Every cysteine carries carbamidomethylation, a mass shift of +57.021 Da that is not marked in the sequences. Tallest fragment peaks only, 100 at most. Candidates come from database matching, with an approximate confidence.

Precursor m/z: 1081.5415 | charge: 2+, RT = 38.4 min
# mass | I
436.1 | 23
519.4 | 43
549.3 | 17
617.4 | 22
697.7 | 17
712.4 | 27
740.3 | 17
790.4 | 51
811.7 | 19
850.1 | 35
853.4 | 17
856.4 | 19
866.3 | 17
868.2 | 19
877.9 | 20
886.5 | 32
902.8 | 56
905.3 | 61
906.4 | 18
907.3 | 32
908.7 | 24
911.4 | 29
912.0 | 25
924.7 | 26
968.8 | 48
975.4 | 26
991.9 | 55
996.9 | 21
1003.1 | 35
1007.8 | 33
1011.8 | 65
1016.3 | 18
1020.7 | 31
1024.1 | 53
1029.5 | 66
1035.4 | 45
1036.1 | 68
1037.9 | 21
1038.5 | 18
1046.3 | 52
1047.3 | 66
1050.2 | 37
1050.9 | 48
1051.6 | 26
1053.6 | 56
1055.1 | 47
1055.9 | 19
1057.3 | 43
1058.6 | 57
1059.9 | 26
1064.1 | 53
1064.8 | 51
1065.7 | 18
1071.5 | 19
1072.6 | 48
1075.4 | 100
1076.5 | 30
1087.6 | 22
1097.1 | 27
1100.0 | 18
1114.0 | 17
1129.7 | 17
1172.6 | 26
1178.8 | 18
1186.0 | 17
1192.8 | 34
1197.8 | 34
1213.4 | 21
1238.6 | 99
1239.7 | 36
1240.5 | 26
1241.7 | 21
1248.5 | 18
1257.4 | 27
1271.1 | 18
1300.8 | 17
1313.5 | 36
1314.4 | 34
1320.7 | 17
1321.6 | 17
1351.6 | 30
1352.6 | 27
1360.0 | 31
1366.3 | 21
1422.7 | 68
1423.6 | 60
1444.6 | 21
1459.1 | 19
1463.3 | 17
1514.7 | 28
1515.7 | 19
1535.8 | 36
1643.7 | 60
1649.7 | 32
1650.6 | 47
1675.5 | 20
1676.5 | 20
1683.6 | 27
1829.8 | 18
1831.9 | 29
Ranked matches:
1) NGEIVNIALYGIDAAEGETGR (prob. 99%)
Molecular formula: C92H148N26O34
Theoretical neutral mass: 2161.0651 Da
Intensity explained: 28%
Observed mass: 2161.068 Da
Fragment ions: 519.4 y5, 712.4 a7, 740.3 b7, 790.4 y8, 905.3 y9, 924.7 b9, 1072.6 p-H2O++, 1075.4 y11, 1076.5 y11 isotope, 1087.6 b10, 1238.6 y12, 1239.7 y12 isotope, 1351.6 y13, 1352.6 y13 isotope, 1422.7 y14, 1423.6 y14 isotope, 1514.7 b15, 1515.7 b15 isotope, 1535.8 y15, 1643.7 b16, 1649.7 y16, 1829.8 b18

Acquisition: In terms of species, the sample is from Eubacterium limosum. Cells lysed (RIPA, urea/thiourea), TCA precipitated, reduced, alkylated, trypsin digested; online 2D LC (high-pH C18 in 8 fractions, then low-pH C18) on Orbitrap Fusion, data-dependent MS/MS. Sample details: strain: ATCC 8486; genome: CP019962.1; material: cells; treatment: gamma-butyrobetaine as growth substrate; dose: 50 mM; medium: defined anaerobic low salt medium. Enzyme used for proteolysis: trypsin. Measurements were performed with Orbitrap Fusion as the instrument. Low-resolution MS/MS; allow 0.5 m/z on fragment masses.